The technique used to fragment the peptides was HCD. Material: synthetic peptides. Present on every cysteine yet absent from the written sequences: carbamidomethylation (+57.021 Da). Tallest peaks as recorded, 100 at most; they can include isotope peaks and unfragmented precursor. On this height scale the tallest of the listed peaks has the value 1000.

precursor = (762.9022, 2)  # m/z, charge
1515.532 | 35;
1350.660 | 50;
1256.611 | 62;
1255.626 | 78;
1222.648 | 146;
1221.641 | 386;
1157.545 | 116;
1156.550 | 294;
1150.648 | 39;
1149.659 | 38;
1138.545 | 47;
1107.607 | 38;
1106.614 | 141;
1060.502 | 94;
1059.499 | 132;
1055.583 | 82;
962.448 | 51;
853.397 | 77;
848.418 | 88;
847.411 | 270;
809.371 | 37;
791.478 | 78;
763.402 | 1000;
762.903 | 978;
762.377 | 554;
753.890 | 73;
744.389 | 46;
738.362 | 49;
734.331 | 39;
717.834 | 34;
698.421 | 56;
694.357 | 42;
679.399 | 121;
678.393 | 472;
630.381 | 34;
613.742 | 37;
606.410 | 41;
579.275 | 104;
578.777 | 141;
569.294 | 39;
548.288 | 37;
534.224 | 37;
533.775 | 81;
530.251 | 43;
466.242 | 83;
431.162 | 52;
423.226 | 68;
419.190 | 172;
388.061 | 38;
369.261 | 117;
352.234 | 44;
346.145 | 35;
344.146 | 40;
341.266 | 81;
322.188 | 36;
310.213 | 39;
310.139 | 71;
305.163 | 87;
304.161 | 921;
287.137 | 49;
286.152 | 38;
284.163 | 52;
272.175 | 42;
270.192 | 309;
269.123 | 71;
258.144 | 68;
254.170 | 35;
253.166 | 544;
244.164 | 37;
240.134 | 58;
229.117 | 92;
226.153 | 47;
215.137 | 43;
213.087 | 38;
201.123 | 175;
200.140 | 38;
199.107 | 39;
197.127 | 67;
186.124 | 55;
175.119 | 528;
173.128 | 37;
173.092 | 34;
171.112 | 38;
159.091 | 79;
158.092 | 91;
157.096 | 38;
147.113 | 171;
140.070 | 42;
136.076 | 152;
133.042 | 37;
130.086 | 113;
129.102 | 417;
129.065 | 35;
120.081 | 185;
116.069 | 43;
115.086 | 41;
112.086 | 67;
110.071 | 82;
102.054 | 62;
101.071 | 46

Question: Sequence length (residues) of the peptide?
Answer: Residues: 13.

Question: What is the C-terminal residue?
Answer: Residue: arginine (R).

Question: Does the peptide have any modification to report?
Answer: No modifications to list.

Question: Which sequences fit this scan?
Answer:
1) IRVPPDILSDDER (prob. 0.99)

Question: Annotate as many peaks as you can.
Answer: 763.402 [precursor++ 13C], 762.903 [precursor++], 304.161 [y2+], 253.166 [b2-NH3+], 175.119 [y1+], 678.393 [b6+], 1221.641 [b11+], 270.192 [b2+], 1156.550 [y10+], 847.411 [y7+], 201.123 [internal LS], 419.190 [y3+], 1222.648 [b11+ 13C], 578.777 [y10++], 1106.614 [b10+], 1059.499 [y9+], 679.399 [b6+ 13C], 369.261 [b3+], 1157.545 [y10+ 13C], 579.275 [y10++ 13C], 1060.502 [y9+ 13C], 229.117 [internal DI], 158.092 [y1-NH3+], 848.418 [y7+ 13C], 305.163 [y2+ 13C], 341.266 [a3+], 791.478 [b7+], 1255.626 [y11+], 753.890 [precursor-H2O++], 310.139 [internal PPD], 423.226 [internal PPDI], 112.086 [Imm-R-NH3], 197.127 [internal VP], 102.054 [Imm-E], 962.448 [y8+], 287.137 [y2-NH3+], 1138.545 [y10-H2O+], 352.234 [b3-NH3+], 530.251 [y9++], 734.331 [y6+], 213.087 [internal PD], 286.152 [y2-H2O+], 173.128 [internal LS-CO], 254.170 [b2-NH3+ 13C]

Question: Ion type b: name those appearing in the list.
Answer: b2, b3, b6, b7, b10 and b11.